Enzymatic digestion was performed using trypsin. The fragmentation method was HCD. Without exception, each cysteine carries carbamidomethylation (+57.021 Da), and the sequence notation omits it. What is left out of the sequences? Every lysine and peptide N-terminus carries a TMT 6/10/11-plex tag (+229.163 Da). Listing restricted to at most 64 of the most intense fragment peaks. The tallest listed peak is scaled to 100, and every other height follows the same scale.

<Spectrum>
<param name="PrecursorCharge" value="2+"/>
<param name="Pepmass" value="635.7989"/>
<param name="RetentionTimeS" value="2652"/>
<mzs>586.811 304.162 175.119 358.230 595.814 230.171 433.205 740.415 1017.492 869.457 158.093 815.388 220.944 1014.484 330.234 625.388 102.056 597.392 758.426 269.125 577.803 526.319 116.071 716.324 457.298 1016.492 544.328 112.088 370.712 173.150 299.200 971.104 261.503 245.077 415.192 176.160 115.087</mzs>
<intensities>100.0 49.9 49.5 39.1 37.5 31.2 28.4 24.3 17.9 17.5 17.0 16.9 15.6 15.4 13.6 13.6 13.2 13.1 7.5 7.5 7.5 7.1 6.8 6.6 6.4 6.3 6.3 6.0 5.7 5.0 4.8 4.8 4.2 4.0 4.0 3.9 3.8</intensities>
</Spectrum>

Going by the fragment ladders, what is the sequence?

Taking the precursor at m/z 635.7989 with its charge of 2+, we get a neutral mass of 1269.583 Da.

y series | from C-terminus | start H2O + H+ (19.018):
y1 175.119: +156.101 = R
y2 304.162: +129.043 = E
y3 433.205: +129.043 = E
Interval from the last y ion to the full peptide (MH+): 837.39 = residues left unassigned

From a start of one proton (1.007), the b ions read from the N-terminal end:
b1 358.230: +357.223 = Q with the terminal +229.16
b2 457.298: +99.068 = V

Given the precursor mass, the b ion at 457.298 and the y ion at 433.205 break bonds that are 381.09 apart: residues left unassigned

What the steps support is QV<gap 381.09>EER; they leave the rest open.

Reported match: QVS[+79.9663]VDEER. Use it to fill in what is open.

381.09: S[+79.9663]VD, 381.094 by calculation
Peptide mass: 1269.581 Da (calculated).

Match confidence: confident
Ions assigned:
- 175.119: y1
- 304.162: y2
- 433.205: y3
- 358.230: b1
- 457.298: b2
- 158.093: y1-NH3
- 415.192: y3-H2O
- 716.324: y6-H3PO4
- 815.388: y7-H3PO4
- 526.319: b3-H3PO4
- 625.388: b4-H3PO4
- 740.415: b5-H3PO4
- 869.457: b6-H3PO4
- 330.234: a1
- 586.811: p-H3PO4++
- 245.077: int(DE)
- 102.056: Imm-E
- 112.088: Imm-R-NH3
- 230.171: whole tag